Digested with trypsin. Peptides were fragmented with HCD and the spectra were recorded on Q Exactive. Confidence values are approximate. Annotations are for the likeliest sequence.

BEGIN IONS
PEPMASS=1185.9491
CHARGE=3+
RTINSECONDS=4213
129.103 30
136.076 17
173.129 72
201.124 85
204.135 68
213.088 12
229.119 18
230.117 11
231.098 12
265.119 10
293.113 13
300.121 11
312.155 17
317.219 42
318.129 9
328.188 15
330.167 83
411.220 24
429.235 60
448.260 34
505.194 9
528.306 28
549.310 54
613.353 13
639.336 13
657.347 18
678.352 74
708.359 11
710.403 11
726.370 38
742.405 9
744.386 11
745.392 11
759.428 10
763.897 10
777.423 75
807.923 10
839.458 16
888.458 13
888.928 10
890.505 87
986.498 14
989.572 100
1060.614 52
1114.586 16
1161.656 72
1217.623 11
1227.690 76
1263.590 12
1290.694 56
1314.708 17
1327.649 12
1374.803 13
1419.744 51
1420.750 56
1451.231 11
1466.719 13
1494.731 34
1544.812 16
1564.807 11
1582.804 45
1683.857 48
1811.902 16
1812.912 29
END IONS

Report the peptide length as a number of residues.
It has 32 residues.

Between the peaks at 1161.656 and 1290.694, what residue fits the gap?
Observed difference: 129.038. Matching residue: glutamate (E). Residue mass: 129.043.

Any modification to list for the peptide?
Negative.

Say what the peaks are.
y2 (204.135), y3 (317.219), y4 (448.260), y5 (549.310), y6 (678.352), y7 (777.423), y8 (890.505), y9 (989.572), y10 (1060.614), y11 (1161.656), y12 (1290.694), y13 (1419.744), y14 (1582.804), y15 (1683.857), y16 (1811.902), b2 (201.124), b3 (330.167), b4 (429.235), b5 (528.306), b6 (657.347), b7 (744.386), b9 (986.498), b11 (1227.690), b12 (1314.708), b14 (1544.812), y1-H2O (129.103), y14-H2O (1564.807), b3-H2O (312.155), b4-H2O (411.220), b6-H2O (639.336), b7-H2O (726.370), b8-H2O (839.458), b14-H2O++ (763.897), a2 (173.129), internal TE-H2O (213.088), internal VE (229.119), internal QT (230.117), internal TE (231.098), internal TY (265.119), internal YE (293.113), internal STE-H2O (300.121), internal STE (318.129), internal VEV (328.188), imm(Y) (136.076), y13 M+1 (1420.750), y16 M+1 (1812.912)

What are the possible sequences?
1. TVEVVESIEKISTESIQTYEETAVIVETMIGK 0.99

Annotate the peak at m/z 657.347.
At m/z 657.347: b6, corresponding to the first 6 residues (TVEVVE), charge 1+.

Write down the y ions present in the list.
y2, y3, y4, y5, y6, y7, y8, y9, y10, y11, y12, y13, y14, y15 and y16.

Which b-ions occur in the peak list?
b2, b3, b4, b5, b6, b7, b9, b11, b12 and b14.